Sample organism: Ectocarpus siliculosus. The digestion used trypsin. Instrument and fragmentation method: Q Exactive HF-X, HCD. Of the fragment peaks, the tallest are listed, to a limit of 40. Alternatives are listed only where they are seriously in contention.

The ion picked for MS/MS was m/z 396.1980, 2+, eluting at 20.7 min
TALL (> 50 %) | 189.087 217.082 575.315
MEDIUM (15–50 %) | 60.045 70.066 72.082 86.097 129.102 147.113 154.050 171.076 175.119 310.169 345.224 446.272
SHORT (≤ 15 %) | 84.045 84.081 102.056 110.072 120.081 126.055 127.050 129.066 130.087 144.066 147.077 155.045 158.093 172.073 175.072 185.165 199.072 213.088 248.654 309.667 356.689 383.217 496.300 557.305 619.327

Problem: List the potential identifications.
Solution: SEETGLR
Probability: 98%

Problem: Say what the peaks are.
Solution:
mz,ion
175.119,y1
345.224,y3
446.272,y4
575.315,y5
217.082,b2
158.093,y1-NH3
557.305,y5-H2O
199.072,b2-H2O
60.045,a1
189.087,a2
84.045,imm(E-H2O)
86.097,imm(L/I)
102.056,imm(E)

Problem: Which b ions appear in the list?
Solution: b2.

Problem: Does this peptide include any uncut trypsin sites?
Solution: The peptide contains none.